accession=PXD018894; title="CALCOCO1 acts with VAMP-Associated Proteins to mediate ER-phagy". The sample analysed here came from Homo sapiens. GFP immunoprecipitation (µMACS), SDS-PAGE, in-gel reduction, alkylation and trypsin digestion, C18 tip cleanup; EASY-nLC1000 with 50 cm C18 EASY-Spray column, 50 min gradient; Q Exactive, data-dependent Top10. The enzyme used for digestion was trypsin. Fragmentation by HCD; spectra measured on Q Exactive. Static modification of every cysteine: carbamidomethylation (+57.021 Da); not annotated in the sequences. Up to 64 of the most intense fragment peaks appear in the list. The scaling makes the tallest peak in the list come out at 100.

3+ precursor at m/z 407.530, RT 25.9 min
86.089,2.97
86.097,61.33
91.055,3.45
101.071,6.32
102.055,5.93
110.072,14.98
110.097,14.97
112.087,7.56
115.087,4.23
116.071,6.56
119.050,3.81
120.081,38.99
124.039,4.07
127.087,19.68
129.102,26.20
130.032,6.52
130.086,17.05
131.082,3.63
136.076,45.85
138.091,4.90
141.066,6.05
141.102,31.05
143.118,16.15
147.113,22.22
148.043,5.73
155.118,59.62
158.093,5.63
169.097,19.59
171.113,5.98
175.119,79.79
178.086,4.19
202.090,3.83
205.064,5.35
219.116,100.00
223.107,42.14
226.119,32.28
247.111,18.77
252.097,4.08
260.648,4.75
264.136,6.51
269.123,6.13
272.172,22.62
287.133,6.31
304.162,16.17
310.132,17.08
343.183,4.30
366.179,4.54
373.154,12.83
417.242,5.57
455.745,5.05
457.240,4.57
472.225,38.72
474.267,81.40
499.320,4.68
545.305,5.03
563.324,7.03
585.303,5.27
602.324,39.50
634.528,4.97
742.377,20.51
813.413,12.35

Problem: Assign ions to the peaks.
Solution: 175.119 -> y1+ +R, 304.162 -> y2+ +E, 417.242 -> y3+ +L, 474.267 -> y4+ +G, 545.305 -> y5+ +A, 602.324 -> y6+ +G, 247.111 -> b2+ +M[+15.9949]V, 472.225 -> b5+ +PAG, 158.093 -> y1-NH3+, 287.133 -> y2-NH3+, 457.240 -> y4-NH3+, 585.303 -> y6-NH3+, 366.179 -> y7-H2O++, 219.116 -> a2+, 141.102 -> PA-CO internal, 143.118 -> GL-CO internal, 169.097 -> PA internal, 171.113 -> GL internal, 205.064 -> GM[+15.9949] internal, 226.119 -> PAG internal, 373.154 -> PAGM[+15.9949] internal, 86.097 -> Imm-L/I, 102.055 -> Imm-E, 112.087 -> Imm-R-NH3

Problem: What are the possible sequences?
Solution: M[+15.9949]VPAGM[+15.9949]GAGLER
Chance of being right: 99%